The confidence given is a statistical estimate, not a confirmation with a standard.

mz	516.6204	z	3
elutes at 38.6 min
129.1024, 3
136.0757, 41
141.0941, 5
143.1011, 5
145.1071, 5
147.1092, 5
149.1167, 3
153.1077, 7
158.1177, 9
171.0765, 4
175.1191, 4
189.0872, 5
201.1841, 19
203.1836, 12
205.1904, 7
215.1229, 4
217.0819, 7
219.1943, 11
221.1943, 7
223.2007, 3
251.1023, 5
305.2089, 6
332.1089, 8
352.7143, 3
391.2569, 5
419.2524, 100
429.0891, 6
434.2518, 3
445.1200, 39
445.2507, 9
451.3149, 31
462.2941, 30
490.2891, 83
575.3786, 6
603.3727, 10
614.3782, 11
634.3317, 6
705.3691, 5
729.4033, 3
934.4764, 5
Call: [iTRAQ8plex]-NAITDDYK[iTRAQ8plex] [99%]
Mods: an iTRAQ 8-plex tag on the N-terminus and an iTRAQ 8-plex tag on K8; Matched intensity: 65%; Protein match: non-specific serine/threonine protein kinase (Mapkapk2, Q80ZF4); Residues: 43-50; Neutral mass: 1546.839 Da; Residues the ladder does not order: T4-D5
Peak labels: 136.0757 = imm. Y; 189.0872 = int(TD-28); 217.0819 = int(TD); 305.2089 = intact tag; 332.1089 = int(TDD); 391.2569 = a(1); 419.2524 = b(1); 451.3149 = y(1); 462.2941 = a(2); 490.2891 = b(2); 575.3786 = a(3); 603.3727 = b(3); 614.3782 = y(2); 729.4033 = y(3); 934.4764 = b(6)

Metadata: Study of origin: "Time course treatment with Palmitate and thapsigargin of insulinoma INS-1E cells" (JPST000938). The analysed material came from Rattus rattus. Experimental condition: material: INS-1E insulinoma cells; strain: INS-1E. The digestion used trypsin. Instrument = LTQ Orbitrap Velos; fragmentation = HCD.